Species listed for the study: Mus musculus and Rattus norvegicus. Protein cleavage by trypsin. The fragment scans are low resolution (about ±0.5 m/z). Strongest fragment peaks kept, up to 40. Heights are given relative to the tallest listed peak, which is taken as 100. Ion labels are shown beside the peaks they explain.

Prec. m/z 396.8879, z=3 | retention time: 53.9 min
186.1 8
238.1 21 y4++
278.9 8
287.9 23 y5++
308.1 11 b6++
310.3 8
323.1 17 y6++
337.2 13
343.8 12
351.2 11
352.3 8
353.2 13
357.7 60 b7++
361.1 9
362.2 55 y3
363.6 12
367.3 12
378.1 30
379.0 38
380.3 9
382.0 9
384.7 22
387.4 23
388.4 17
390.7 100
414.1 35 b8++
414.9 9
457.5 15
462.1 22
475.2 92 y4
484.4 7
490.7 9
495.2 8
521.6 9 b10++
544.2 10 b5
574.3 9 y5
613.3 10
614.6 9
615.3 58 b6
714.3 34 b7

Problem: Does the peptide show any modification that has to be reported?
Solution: Negative.

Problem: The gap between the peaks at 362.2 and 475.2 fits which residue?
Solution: The spacing of 113.0 matches leucine or isoleucine (L/I), whose residue mass is 113.1.

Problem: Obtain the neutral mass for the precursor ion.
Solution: 1187.642 Da, from (m/z − 1.00728) × 3.

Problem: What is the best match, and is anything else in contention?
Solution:
1) VSEVEAVLSQK: firm, 99%

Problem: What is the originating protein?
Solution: Citron Rho-interacting kinase (Cit, P49025, Mus musculus), residues 478 to 488; the same sequence is also encoded elsewhere (other genes: 1).

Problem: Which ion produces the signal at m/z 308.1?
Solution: m/z 308.1, ion b6++, the first 6 residues (VSEVEA), charge 2+.

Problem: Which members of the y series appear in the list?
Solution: y3, y4, y5 and y6.